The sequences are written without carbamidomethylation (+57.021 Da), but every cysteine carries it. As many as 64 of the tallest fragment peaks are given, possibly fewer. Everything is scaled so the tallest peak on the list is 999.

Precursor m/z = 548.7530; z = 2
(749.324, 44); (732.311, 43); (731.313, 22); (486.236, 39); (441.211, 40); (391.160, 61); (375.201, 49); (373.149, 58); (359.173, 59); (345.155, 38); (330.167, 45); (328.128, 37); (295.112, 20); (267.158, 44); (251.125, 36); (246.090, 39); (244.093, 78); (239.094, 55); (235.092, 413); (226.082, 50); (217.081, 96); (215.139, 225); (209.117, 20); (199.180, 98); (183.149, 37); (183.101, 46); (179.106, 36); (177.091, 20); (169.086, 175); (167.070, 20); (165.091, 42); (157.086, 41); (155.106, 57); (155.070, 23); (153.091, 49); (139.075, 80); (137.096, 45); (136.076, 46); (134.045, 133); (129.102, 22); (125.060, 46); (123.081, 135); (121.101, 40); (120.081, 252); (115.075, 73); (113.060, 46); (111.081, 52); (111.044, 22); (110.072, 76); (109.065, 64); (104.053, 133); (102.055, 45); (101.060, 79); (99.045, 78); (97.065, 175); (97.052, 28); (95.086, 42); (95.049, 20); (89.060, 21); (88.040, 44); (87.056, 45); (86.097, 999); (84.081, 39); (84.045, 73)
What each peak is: 84.045: E-H2O immonium | 86.097: L/I immonium | 87.056: N immonium | 88.040: D immonium | 102.055: a1 | 104.053: M immonium | 120.081: F immonium | 134.045: y1 | 215.139: internal-LT | 217.081: y2-H2O | 226.082: b2-H2O | 235.092: y2 | 244.093: b2 | 246.090: internal-NM | 330.167: y3-H2O | 359.173: internal-LNM | 373.149: b3-H2O | 375.201: internal-NFL | 391.160: b3 | 486.236: b4-H2O | 731.313: b6-H2O | 732.311: b6-NH3 | 749.324: b6
Rank 1: ENFLNMLTD - highly likely
PTMs: none
Elemental formula: C47H73N11O17S
Theoretical neutral mass: 1095.4907 Da
Matched intensity: 58%
Bond coverage: 5 of 8
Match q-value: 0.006
From protein: WD40 repeat protein (GL50803_0010822, A8B6Z3)
Species: Giardia intestinalis
Precursor neutral mass: 1095.491 Da

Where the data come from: Biological source: Giardia lamblia ATCC 50803. The sample: material: trophozoite cells; medium: TYI-S-33; strain: WB-C6; genotype: parental, metronidazole sensitive. Cleavage enzyme: trypsin. The instrument in this experiment was Q Exactive Plus; ions were fragmented by HCD.